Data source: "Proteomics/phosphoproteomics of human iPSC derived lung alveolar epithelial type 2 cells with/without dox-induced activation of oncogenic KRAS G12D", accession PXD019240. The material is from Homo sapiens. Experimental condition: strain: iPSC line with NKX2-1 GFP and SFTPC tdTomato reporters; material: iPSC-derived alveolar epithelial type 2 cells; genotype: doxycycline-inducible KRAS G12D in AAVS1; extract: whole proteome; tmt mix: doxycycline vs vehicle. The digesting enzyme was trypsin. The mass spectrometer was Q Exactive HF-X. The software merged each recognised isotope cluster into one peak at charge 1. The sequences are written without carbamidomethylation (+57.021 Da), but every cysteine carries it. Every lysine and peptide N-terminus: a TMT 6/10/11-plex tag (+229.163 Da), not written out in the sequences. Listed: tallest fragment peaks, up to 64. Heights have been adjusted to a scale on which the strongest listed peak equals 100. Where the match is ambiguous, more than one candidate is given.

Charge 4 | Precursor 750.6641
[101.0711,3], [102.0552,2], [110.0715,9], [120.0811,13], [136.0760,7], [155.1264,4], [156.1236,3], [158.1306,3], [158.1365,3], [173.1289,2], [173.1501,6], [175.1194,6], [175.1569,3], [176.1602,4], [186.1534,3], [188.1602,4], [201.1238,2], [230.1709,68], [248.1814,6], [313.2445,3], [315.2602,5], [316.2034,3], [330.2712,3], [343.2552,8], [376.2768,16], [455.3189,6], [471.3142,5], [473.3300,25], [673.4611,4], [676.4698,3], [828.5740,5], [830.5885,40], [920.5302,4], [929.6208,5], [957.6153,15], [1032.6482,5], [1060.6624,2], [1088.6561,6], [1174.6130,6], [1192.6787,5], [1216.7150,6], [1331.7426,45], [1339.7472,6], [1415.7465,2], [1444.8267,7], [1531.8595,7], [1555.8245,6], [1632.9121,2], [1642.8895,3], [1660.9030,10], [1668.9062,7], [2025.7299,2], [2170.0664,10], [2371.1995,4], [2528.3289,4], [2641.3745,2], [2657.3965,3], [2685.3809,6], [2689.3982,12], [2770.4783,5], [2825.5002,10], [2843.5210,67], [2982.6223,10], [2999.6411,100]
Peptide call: LQKEMQDLSEFCSDKPK (99%)
Modifications: only the fixed ones
Monoisotopic mass: 2998.6279 Da
Share of listed intensity explained: 67%
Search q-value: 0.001
Protein match: PAT complex subunit CCDC47 (CCDC47, Q96A33)
Protein's organism: Homo sapiens
Peak annotations:
2999.64 → p
230.17 → whole tag
1331.74 → b(7)
830.59 → y(3)
473.33 → y(2)
376.28 → y(1)
957.62 → b(4)
120.08 → F immonium
2170.07 → b(14)
1660.90 → b(10)
343.26 → b(1)
1668.91 → y(10)
1531.86 → b(9)
1444.83 → b(8)
1088.66 → b(5)
1339.75 → y(7)
1216.72 → b(6)
1555.82 → y(9)
455.32 → y(2)-H2O
471.31 → b(2)
315.26 → a(1)
1192.68 → y(6)
828.57 → b(3)
929.62 → a(4)
1032.65 → y(5)
1642.89 → b(10)-H2O
2657.40 → y(16)
101.07 → Q immonium
102.06 → E immonium
1632.91 → a(10)
1060.66 → a(5)